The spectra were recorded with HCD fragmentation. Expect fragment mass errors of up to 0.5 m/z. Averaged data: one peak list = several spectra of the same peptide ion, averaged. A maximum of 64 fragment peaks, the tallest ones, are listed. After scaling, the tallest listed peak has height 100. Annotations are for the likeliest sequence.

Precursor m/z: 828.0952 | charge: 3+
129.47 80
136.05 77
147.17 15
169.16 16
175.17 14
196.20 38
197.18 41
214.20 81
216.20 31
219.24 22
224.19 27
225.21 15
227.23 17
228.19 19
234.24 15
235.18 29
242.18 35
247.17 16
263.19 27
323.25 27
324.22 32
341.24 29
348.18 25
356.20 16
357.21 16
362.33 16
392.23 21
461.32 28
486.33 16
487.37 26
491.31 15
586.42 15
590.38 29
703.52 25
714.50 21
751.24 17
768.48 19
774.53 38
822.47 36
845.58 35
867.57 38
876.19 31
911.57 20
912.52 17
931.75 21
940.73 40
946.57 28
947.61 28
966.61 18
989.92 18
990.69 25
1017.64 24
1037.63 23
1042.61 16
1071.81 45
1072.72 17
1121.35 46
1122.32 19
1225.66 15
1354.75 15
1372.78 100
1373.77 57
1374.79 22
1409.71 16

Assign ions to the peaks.
ion	m/z
y13	1372.78
a2	214.20
imm Y	136.05
y13 isotope	1373.77
y20++	1121.35
y19++	1071.81
y17++	940.73
y7	774.53
parent-H2O+++	822.47
b2	242.18
y8	845.58
b3-NH3	324.22
y2-H2O	216.20
y16++	876.19
y5	590.38
b3	341.24
y9	946.57
y4	461.32
b3-H2O	323.25
b2-H2O	224.19
b4-NH3	487.37
y6	703.52
y3	348.18
y10	1017.64
b6-H2O	714.50
y17-H2O++	931.75
y18++	989.92
y14++	751.24
b4-H2O	486.33
y1	147.17
b5-NH3	586.42
y2	234.24
y13-H2O	1354.75

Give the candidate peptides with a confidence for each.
{"QIVYVEYSKPEEATAALELNSK": "99%"}